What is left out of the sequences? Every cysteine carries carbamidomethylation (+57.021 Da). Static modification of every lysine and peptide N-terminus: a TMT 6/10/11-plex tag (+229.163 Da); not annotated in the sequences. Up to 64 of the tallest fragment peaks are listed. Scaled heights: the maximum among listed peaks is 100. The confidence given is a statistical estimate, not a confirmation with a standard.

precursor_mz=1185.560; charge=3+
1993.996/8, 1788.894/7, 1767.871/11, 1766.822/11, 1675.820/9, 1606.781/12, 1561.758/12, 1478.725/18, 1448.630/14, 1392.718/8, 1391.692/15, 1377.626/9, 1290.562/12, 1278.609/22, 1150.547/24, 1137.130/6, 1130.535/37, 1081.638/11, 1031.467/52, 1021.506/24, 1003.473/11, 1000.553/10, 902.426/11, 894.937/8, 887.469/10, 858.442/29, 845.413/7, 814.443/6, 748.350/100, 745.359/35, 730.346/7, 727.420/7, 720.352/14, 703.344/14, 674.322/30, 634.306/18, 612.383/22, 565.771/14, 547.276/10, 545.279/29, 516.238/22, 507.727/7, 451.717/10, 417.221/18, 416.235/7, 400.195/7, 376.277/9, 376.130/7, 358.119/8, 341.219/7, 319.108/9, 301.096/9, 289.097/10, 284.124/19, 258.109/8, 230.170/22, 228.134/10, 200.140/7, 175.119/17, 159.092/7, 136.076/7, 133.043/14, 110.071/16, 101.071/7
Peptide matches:
* GEMSNPGEVCSALNLCQSLQEYLAEQNQR, near certain, 99%
Formula: C143[13C]4H237N42[15N]O53S3
Share of listed intensity explained: 74%
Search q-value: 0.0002
Protein's organism: Rattus norvegicus
Neutral mass: 3553.658 Da
Stretches of unproven order: G1-E2, P6-G7, S11-A12, L13-L15, N27-Q28
Peak identities: y(1) at 175.12, y(3) at 417.22, y(4) at 545.28, y(5) at 674.32, y(6) at 745.36, y(7) at 858.44, y(8) at 1021.51, y(9) at 1150.55, y(10) at 1278.61, y(11) at 1391.69, y(12) at 1478.73, y(13) at 1606.78, y(14) at 1766.82, b(2) at 416.24, b(3) at 547.28, b(4) at 634.31, b(5) at 748.35, b(7) at 902.43, b(8) at 1031.47, b(9) at 1130.54, b(10) at 1290.56, b(12) at 1448.63, y(3)-NH3 at 400.20, b(5)-H2O at 730.35, a(5) at 720.35, a(8) at 1003.47, internal LN-CO at 200.14, internal LN at 228.13, internal QE at 258.11, internal PGE at 284.12, internal CQ at 289.10, internal CSA-H2O at 301.10, internal CSA at 319.11, internal LNL at 341.22, internal CQS-H2O at 358.12, internal CQS at 376.13, imm. Q at 101.07, imm. C(cam) at 133.04, imm. Y at 136.08, tag ion at 230.17

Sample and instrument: The specimen is from Rattus norvegicus. Sample details: strain: INS-1E; material: cell lysate; medium: Krebs-Ringer bicarbonate HEPES buffer; extract: TiO2 phosphopeptide-enriched; multiplexed conditions: high glucose 16.7 mM and low glucose 2.5 mM at 5, 30 and 60 min. Peptides were generated by digestion with trypsin. The instrument used was LTQ Orbitrap Elite.